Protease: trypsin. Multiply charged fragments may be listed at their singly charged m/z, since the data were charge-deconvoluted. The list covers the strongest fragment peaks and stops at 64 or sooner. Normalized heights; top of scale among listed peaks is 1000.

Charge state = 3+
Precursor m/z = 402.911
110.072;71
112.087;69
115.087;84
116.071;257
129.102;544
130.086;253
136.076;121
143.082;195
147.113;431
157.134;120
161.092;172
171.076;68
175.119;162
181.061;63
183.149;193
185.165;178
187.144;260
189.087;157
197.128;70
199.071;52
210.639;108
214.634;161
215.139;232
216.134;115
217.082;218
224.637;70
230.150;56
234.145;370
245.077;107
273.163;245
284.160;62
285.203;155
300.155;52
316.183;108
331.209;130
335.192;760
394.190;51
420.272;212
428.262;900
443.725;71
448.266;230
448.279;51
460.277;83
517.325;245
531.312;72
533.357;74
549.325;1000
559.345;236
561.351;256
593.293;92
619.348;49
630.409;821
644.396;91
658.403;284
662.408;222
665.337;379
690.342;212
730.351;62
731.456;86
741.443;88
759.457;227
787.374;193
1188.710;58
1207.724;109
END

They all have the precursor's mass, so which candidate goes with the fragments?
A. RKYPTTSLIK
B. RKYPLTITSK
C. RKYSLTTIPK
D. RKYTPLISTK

Which one? B, RKYPLTITSK. Per candidate, the matched b and y ions number 9 for A, 12 for B, 6 for C and 10 for D.

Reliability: very high
Peaks accounted for:
112.087,imm(R-NH3)
129.102,y1-H2O
130.086,y1-NH3
136.076,imm(Y)
147.113,y1
161.092,int. TS-CO
171.076,int. TS-H2O
187.144,int. LT-CO
189.087,int. TS
197.128,int. LT-H2O
215.139,int. LT
216.134,y2-H2O
224.637,b3 2+
234.145,y2
273.163,b4 2+
285.203,b2
335.192,y3
420.272,a3
428.262,b7-NH3 2+
448.266,b3
448.279,y4
531.312,y5-H2O
549.325,y5
630.409,a5
644.396,y6-H2O
658.403,b5
662.408,y6
731.456,a6
741.443,b6-H2O
759.457,b6